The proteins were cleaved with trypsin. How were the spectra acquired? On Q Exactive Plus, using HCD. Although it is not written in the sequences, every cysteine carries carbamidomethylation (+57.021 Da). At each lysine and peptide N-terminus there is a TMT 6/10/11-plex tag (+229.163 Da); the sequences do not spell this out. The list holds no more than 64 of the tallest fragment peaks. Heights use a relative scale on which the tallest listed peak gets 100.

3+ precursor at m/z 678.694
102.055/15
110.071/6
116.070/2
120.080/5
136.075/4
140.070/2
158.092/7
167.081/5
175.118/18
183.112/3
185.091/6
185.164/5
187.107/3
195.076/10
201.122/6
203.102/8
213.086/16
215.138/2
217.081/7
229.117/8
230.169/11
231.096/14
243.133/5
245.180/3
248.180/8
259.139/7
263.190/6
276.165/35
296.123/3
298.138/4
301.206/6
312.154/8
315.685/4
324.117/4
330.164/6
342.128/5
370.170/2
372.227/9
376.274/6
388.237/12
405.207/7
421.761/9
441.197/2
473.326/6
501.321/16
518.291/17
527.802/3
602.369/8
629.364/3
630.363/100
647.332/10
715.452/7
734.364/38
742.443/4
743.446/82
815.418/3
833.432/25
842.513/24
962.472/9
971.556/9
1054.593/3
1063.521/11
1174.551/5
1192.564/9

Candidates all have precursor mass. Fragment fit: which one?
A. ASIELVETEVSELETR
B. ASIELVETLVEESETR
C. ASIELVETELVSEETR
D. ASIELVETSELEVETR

ASIELVETEVSELETR, labeled A. The matched b and y ions number 17 for A, 13 for B, 14 for C and 13 for D.

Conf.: near certain
Annotated peaks: [(630.363, "b4"), (743.446, "b5"), (734.364, "y6"), (276.165, "y2"), (833.432, "y7"), (842.513, "b6"), (175.118, "y1"), (518.291, "y4"), (213.086, "internal ET-18"), (501.321, "b3"), (102.055, "immonium E"), (231.096, "internal ET"), (388.237, "b2"), (1063.521, "y9"), (230.169, "tag ion"), (647.332, "y5"), (1192.564, "y10"), (962.472, "y8"), (971.556, "b7"), (203.102, "internal ET-28"), (312.154, "internal SIE-18"), (229.117, "internal VE"), (602.369, "a4"), (217.081, "internal SE"), (259.139, "y2-17"), (715.452, "a5"), (405.207, "y3"), (158.092, "y1-17"), (330.164, "internal SIE"), (301.206, "b1"), (473.326, "a3"), (201.122, "internal SI"), (1174.551, "y10-18"), (243.133, "internal IE"), (1054.593, "b8-18"), (183.112, "internal SI-18"), (187.107, "internal VS"), (815.418, "y7-18"), (215.138, "internal IE-28")]